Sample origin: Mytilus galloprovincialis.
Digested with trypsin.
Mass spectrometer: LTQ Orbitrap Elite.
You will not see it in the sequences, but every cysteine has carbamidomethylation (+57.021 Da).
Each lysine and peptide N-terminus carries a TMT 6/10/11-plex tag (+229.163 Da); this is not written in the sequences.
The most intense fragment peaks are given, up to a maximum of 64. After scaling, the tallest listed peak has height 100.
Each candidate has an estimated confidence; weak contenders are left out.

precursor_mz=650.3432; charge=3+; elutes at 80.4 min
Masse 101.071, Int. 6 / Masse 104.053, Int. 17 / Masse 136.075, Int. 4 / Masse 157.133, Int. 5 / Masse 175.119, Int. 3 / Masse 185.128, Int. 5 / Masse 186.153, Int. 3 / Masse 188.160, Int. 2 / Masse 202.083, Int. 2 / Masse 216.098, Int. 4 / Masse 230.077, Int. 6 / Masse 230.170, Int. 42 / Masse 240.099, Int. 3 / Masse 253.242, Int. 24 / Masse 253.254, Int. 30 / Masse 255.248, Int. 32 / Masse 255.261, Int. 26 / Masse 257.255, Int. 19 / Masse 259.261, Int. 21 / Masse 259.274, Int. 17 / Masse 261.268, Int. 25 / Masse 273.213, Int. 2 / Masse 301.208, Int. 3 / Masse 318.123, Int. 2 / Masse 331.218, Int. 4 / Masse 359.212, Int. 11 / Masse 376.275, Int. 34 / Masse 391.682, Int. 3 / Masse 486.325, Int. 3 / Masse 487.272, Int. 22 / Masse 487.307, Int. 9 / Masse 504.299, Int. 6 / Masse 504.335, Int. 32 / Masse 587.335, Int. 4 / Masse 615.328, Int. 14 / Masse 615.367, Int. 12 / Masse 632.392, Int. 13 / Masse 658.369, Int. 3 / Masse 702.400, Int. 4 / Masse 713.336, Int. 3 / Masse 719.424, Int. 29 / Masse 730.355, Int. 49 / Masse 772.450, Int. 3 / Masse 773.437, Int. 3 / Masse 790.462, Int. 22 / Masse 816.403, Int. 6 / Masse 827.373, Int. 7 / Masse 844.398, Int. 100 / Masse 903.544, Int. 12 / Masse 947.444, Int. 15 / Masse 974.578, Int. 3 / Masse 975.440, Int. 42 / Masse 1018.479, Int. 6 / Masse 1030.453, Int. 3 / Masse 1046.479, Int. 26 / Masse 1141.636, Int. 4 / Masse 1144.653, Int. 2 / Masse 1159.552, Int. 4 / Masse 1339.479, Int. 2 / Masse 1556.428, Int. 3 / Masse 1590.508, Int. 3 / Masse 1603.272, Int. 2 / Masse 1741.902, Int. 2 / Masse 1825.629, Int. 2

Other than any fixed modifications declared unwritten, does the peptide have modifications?
Nope.

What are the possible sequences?
- EQQDNMALASQQK [firm]

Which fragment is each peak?
376.275 -> y1, 504.335 -> y2, 632.392 -> y3, 719.424 -> y4, 790.462 -> y5, 903.544 -> y6, 974.578 -> y7, 359.212 -> b1, 487.272 -> b2, 615.328 -> b3, 730.355 -> b4, 844.398 -> b5, 975.440 -> b6, 1046.479 -> b7, 1159.552 -> b8, 486.325 -> y2-H2O, 487.307 -> y2-NH3, 615.367 -> y3-NH3, 702.400 -> y4-NH3, 772.450 -> y5-H2O, 773.437 -> y5-NH3, 713.336 -> b4-NH3, 827.373 -> b5-NH3, 331.218 -> a1, 587.335 -> a3, 816.403 -> a5, 947.444 -> a6, 1018.479 -> a7, 157.133 -> internal AL-CO, 185.128 -> internal AL, 202.083 -> internal DN-CO, 216.098 -> internal SQ, 230.077 -> internal DN, 101.071 -> Imm-Q, 104.053 -> Imm-M, 230.170 -> whole tag

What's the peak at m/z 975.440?
m/z 975.440 corresponds to b6, i.e. the first 6 residues (EQQDNM), charge 1+.

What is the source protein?
Acetyl-CoA acyltransferase 1 (MGAL_10B056390, A0A8B6GH19), residues 265 to 277; number of other genes with the same peptide: 2.